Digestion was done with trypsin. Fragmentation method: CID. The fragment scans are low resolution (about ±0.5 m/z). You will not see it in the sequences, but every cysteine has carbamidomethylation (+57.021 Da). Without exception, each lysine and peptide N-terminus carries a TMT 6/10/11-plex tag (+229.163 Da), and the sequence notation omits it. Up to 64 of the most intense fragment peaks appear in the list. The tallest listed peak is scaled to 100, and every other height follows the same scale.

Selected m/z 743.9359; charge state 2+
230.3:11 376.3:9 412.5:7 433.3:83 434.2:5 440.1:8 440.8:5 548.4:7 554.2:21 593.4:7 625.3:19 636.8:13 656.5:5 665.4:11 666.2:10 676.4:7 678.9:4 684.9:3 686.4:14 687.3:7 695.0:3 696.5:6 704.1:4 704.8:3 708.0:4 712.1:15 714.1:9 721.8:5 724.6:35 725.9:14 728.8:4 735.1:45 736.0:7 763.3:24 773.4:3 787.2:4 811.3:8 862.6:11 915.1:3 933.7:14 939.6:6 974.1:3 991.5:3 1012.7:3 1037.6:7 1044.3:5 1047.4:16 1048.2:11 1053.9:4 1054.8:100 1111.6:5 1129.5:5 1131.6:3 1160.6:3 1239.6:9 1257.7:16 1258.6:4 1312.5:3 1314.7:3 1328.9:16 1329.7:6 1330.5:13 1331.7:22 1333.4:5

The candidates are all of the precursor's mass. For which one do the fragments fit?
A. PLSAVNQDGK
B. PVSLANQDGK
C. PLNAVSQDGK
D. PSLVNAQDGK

Which one? C, PLNAVSQDGK. b and y ions that find a matching peak: 11 for A, 10 for B, 17 for C and 9 for D.

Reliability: 99%
Peak labels:
  376.3 y1
  433.3 y2
  548.4 y3
  676.4 y4
  763.3 y5
  862.6 y6
  933.7 y7
  1047.4 y8
  1160.6 y9
  440.1 b2
  554.2 b3
  625.3 b4
  724.6 b5
  939.6 b7
  1054.8 b8
  1111.6 b9
  1037.6 b8-NH3
  412.5 a2
  696.5 a5
  735.1 parent-H2O++
  434.2 y2 13C